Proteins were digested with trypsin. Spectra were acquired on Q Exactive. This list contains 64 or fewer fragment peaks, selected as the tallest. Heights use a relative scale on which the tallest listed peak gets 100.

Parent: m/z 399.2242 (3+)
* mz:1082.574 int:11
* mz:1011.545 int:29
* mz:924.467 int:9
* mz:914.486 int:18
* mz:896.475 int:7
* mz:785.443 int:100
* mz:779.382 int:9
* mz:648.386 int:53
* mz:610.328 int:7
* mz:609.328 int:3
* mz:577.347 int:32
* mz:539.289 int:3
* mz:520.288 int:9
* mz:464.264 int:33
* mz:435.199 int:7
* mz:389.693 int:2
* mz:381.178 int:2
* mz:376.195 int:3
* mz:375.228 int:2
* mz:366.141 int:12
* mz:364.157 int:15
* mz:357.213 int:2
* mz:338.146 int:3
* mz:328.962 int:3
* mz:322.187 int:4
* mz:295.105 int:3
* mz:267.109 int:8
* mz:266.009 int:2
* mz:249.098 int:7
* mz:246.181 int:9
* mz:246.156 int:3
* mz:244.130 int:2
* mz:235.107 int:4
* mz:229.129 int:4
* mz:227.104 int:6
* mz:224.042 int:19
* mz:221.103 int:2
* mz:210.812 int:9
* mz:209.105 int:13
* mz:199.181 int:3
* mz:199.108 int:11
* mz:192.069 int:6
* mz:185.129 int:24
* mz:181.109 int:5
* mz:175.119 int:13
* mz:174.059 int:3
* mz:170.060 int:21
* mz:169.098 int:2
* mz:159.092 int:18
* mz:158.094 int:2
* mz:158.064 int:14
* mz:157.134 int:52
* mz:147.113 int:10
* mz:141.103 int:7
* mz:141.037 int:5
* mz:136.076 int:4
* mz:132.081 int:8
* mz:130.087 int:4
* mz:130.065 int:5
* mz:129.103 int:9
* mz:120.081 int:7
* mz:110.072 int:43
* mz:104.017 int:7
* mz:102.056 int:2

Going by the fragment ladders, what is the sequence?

Precursor at m/z 399.2242 and 3+, hence neutral mass 1194.651 Da.

y ladder, starting at 19.018 for water plus a proton, read from the C-terminus:
y1 175.119: +156.101 = R
y2 246.156: +71.037 = A
y4 464.264: +218.108 = possibly A + F
y5 577.347: +113.083 = L/I
y6 648.386: +71.039 = A
y7 785.443: +137.057 = H
y8 914.486: +129.043 = E
y9 1011.545: +97.059 = P
y10 1082.574: +71.029 = A
How far from the last y ion to MH+? 113.08 = L/I

Combined: LAPEHAL{218.108}AR. These steps give only the mass of each gap. Any L could be I.

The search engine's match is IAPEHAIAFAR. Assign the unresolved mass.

218.108: AF, 218.106 by calculation
Whole peptide: calculated 1194.651 Da, measured 1194.651.

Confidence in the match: almost certain, 99%
Annotation: 102.056: imm(E), 110.072: imm(H), 120.081: imm(F), 141.103: internal AP-28, 157.134: a_2, 158.094: y_1-17, 169.098: internal AP, 175.119: y_1, 181.109: internal HA-28, 185.129: b_2, 199.108: internal PE-28, 209.105: internal HA, 227.104: internal PE, 229.129: y_2-17, 246.156: y_2, 249.098: internal EH-18, 267.109: internal EH, 322.187: internal HAI, 338.146: internal EHA, 376.195: y_3-17, 435.199: internal APEH, 464.264: y_4, 577.347: y_5, 648.386: y_6, 785.443: y_7, 896.475: y_8-18, 914.486: y_8, 1011.545: y_9, 1082.574: y_10